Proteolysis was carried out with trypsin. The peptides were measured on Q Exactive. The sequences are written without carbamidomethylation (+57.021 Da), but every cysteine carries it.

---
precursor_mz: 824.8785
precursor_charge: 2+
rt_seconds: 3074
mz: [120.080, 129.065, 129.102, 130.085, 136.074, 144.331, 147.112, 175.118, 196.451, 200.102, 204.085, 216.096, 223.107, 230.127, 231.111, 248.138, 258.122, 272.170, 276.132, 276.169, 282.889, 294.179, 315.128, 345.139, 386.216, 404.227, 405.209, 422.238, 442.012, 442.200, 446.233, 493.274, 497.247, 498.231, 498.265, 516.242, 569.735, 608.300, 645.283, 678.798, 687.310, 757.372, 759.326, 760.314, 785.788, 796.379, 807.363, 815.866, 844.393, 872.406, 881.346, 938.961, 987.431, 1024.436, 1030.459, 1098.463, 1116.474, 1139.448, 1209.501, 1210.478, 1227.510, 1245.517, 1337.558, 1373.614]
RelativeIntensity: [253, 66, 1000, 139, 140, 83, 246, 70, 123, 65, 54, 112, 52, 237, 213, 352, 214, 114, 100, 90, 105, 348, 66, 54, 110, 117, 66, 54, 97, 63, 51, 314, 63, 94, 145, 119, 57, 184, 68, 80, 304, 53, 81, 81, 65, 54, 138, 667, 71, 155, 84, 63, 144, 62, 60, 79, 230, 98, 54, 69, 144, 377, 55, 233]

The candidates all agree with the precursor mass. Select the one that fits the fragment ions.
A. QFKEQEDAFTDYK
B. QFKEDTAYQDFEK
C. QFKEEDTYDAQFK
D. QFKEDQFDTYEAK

Candidate C. Matched b and y ion counts: 7 for A, 7 for B, 14 for C and 7 for D.

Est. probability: 0.99
Peak annotations: y1 (147.112); y2 (294.179); y3 (422.238); y4 (493.274); y5 (608.300); y7 (872.406); y8 (987.431); y9 (1116.474); y10 (1245.517); y11 (1373.614); y11^2+ (687.310); b2 (276.132); b3 (404.227); b10 (1227.510); y1-H2O (129.102); y1-NH3 (130.085); y2-H2O (276.169); y3-NH3 (405.209); y9-H2O (1098.463); y11-NH3^2+ (678.798); b2-H2O (258.122); b3-H2O (386.216); b4-NH3 (516.242); b5-NH3 (645.283); b6-H2O (759.326); b6-NH3 (760.314); b9-NH3 (1139.448); b9-H2O^2+ (569.735); b10-H2O (1209.501); b10-NH3 (1210.478); b11-H2O (1337.558); a2 (248.138); prec-H2O^2+ (815.866); int(AQ) (200.102); int(DAQ) (315.128); imm. F (120.080); imm. Y (136.074)